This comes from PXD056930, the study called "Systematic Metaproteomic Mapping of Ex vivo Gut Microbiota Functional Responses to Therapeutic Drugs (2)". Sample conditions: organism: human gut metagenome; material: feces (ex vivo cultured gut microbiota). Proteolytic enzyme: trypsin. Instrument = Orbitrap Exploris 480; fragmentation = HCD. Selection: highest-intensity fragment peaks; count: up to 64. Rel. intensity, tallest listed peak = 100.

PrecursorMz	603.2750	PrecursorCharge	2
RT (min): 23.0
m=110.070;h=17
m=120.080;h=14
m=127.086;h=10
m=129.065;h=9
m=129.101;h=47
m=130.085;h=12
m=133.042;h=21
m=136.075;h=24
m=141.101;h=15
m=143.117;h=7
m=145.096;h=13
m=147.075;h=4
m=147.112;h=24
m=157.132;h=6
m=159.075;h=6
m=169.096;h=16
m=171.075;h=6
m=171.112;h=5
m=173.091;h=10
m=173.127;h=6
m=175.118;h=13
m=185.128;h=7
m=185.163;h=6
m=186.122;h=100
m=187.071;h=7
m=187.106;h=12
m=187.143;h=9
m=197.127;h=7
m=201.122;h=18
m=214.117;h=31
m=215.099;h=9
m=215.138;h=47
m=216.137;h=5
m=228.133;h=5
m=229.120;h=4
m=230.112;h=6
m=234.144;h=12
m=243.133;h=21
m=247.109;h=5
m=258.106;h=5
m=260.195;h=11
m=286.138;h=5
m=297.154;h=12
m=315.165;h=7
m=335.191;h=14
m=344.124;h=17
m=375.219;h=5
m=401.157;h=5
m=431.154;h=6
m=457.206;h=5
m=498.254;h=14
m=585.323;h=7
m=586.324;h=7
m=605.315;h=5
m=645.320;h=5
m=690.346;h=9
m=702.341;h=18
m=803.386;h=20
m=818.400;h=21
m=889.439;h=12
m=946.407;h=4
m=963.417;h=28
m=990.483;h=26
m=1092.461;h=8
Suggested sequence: LEC(cam)TGFYTSK
Estimated confidence: almost certain
Other contenders: none in contention
Mass error: -6.6 ppm; Explained intensity: 38%; Backbone bonds with an ion: 9 of 9; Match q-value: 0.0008; Cleavage: one end was not made by the enzyme; Order not fixed by the main ion series: none
Peak assignments:
m=110.070;h=17 <unassigned>
m=120.080;h=14 <Imm-F>
m=127.086;h=10 <unassigned>
m=129.065;h=9 <unassigned>
m=129.101;h=47 <y1-H2O>
m=130.085;h=12 <y1-NH3>
m=133.042;h=21 <Imm-C(cam)>
m=136.075;h=24 <Imm-Y>
m=141.101;h=15 <unassigned>
m=143.117;h=7 <unassigned>
m=145.096;h=13 <unassigned>
m=147.075;h=4 <unassigned>
m=147.112;h=24 <y1>
m=157.132;h=6 <unassigned>
m=159.075;h=6 <unassigned>
m=169.096;h=16 <unassigned>
m=171.075;h=6 <unassigned>
m=171.112;h=5 <unassigned>
m=173.091;h=10 <unassigned>
m=173.127;h=6 <unassigned>
m=175.118;h=13 <unassigned>
m=185.128;h=7 <unassigned>
m=185.163;h=6 <unassigned>
m=186.122;h=100 <unassigned>
m=187.071;h=7 <unassigned>
m=187.106;h=12 <unassigned>
m=187.143;h=9 <unassigned>
m=197.127;h=7 <unassigned>
m=201.122;h=18 <unassigned>
m=214.117;h=31 <unassigned>
m=215.099;h=9 <unassigned>
m=215.138;h=47 <a2>
m=216.137;h=5 <unassigned>
m=228.133;h=5 <unassigned>
m=229.120;h=4 <unassigned>
m=230.112;h=6 <unassigned>
m=234.144;h=12 <y2>
m=243.133;h=21 <b2>
m=247.109;h=5 <unassigned>
m=258.106;h=5 <unassigned>
m=260.195;h=11 <unassigned>
m=286.138;h=5 <unassigned>
m=297.154;h=12 <unassigned>
m=315.165;h=7 <unassigned>
m=335.191;h=14 <y3>
m=344.124;h=17 <unassigned>
m=375.219;h=5 <unassigned>
m=401.157;h=5 <unassigned>
m=431.154;h=6 <unassigned>
m=457.206;h=5 <unassigned>
m=498.254;h=14 <y4>
m=585.323;h=7 <unassigned>
m=586.324;h=7 <unassigned>
m=605.315;h=5 <unassigned>
m=645.320;h=5 <y5>
m=690.346;h=9 <unassigned>
m=702.341;h=18 <y6>
m=803.386;h=20 <y7>
m=818.400;h=21 <unassigned>
m=889.439;h=12 <unassigned>
m=946.407;h=4 <unassigned>
m=963.417;h=28 <y8>
m=990.483;h=26 <unassigned>
m=1092.461;h=8 <y9>